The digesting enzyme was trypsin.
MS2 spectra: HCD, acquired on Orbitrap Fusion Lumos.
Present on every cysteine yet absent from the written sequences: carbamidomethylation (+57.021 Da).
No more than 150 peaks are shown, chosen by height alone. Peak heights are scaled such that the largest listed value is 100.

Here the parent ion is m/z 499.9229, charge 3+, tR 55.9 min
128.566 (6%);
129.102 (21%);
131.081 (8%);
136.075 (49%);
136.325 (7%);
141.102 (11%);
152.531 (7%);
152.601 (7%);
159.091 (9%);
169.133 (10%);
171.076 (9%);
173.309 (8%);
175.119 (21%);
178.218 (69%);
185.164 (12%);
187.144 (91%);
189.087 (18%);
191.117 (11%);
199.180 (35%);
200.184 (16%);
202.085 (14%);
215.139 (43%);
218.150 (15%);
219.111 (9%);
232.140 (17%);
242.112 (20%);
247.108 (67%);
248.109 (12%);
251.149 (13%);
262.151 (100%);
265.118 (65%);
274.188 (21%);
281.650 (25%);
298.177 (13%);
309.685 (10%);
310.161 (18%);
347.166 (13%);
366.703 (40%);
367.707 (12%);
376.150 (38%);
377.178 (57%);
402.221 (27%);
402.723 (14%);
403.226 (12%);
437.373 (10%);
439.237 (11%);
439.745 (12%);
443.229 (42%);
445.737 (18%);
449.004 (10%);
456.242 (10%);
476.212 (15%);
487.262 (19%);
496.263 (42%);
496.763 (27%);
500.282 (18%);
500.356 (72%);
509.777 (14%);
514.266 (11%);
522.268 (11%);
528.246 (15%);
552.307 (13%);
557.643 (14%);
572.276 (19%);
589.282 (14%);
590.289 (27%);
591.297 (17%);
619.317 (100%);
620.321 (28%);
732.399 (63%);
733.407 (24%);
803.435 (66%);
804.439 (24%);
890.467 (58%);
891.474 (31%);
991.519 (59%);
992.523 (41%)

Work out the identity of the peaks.
136.075 [immonium Y]; 171.076 [int. TS-18]; 175.119 [y1]; 187.144 [int. TL-28]; 189.087 [int. TS]; 215.139 [int. TL]; 262.151 [y2]; 265.118 [a2]; 310.161 [y4^2]; 366.703 [y5^2]; 376.150 [b3-18]; 377.178 [y3]; 402.221 [y6^2]; 402.723 [y6^2+i]; 403.226 [y6^2+2i]; 445.737 [y7^2]; 496.263 [y8^2]; 496.763 [y8^2+i]; 619.317 [y4]; 620.321 [y4+i]; 732.399 [y5]; 733.407 [y5+i]; 803.435 [y6]; 804.439 [y6+i]; 890.467 [y7]; 891.474 [y7+i]; 991.519 [y8]; 992.523 [y8+i]

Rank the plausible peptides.
* EYTLTSALK[GG]DSR - 0.99

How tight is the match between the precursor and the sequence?
A theoretical m/z of 499.9230 puts the error at -0.1 ppm.

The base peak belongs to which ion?
The annotation at m/z 619.317 is y4, which stands for the last 4 residues (KDSR), charge 1+.

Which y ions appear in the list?
y1, y2, y3, y4, y5, y6, y7 and y8.